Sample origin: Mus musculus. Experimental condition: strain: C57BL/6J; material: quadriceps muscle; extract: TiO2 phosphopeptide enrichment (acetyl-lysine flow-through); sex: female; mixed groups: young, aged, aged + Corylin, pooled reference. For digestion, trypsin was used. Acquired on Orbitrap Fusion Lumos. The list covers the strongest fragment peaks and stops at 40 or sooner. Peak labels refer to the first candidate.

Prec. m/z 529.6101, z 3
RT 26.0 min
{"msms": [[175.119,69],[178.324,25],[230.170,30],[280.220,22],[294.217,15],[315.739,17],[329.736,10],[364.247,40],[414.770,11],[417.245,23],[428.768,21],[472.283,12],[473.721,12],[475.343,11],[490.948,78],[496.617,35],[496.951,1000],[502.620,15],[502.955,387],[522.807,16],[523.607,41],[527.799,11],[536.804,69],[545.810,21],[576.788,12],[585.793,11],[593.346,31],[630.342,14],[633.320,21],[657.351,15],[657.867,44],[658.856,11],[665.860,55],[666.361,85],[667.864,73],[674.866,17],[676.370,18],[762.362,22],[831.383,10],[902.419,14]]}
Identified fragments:
- y1 +R, 175.12
- y3 +LE, 417.25
- y5 +SE, 633.32
- y6 +E, 762.36
- b1 2+ +[TMT6plex]-K[TMT6plex], 294.22
- b2 2+ +A, 329.74
- b6 2+, 585.79
- y7-H3PO4, 831.38
- y8-H3PO4, 902.42
- b3-H3PO4 2+, 364.25
- b4-H3PO4 2+, 428.77
- b5-H3PO4 2+, 472.28
- b6-H3PO4 2+, 536.80
- b6-H2O 2+, 576.79
- b7-H3PO4 2+, 593.35
- b8-H3PO4 2+, 657.87
- parent-H3PO4 3+, 496.95
- parent-H2O 3+, 523.61
- intact tag, 230.17
Call: [TMT6plex]-K[TMT6plex]AS[Phospho]ESELER [0.99]
Modified residues: a TMT 6/10/11-plex tag on the N-terminus, a TMT 6/10/11-plex tag on K1 and phosphorylation on S3; Precursor error: -2.1 ppm; Matched intensity: 61%; Source protein: Plectin (Plec, Q9QXS1); Order not shown by the fragments: S5-E6, L7-E8